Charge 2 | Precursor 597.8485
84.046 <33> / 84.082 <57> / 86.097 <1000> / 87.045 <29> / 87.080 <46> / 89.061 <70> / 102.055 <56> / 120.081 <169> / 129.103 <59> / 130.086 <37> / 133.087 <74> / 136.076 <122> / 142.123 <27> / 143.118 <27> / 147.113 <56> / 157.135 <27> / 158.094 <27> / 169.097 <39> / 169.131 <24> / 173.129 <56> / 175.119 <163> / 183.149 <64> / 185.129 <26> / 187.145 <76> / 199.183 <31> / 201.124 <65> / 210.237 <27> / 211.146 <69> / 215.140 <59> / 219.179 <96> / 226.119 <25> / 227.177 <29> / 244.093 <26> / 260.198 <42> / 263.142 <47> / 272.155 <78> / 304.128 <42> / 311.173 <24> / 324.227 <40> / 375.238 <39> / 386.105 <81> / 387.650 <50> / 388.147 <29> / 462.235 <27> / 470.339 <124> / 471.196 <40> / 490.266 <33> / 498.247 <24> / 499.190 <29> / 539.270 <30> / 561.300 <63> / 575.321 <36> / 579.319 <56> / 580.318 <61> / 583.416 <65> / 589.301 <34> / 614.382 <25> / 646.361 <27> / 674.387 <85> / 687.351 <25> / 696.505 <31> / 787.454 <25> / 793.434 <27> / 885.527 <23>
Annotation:
86.097 imm. L/I
470.339 y4+
136.076 imm. Y
386.105 b3+
583.416 y5+
129.103 y1-H2O+
84.082 imm. K-NH3
147.113 y1+
260.198 y2+
471.196 a4+
130.086 y1-NH3+
696.505 y6+
499.190 b4+
Assignment: YC[Trioxidation]ALLLPLLK
Estimated confidence: medium
Observed mass: 1193.682 Da

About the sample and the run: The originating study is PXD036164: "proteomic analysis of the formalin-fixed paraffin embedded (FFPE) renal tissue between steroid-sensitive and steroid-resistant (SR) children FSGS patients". Derived from Homo sapiens. Sample conditions: material: kidney biopsy, formalin-fixed paraffin-embedded; clinical group: focal segmental glomerulosclerosis (children). The sample was digested using trypsin. Instrument = Q Exactive HF; fragmentation = HCD.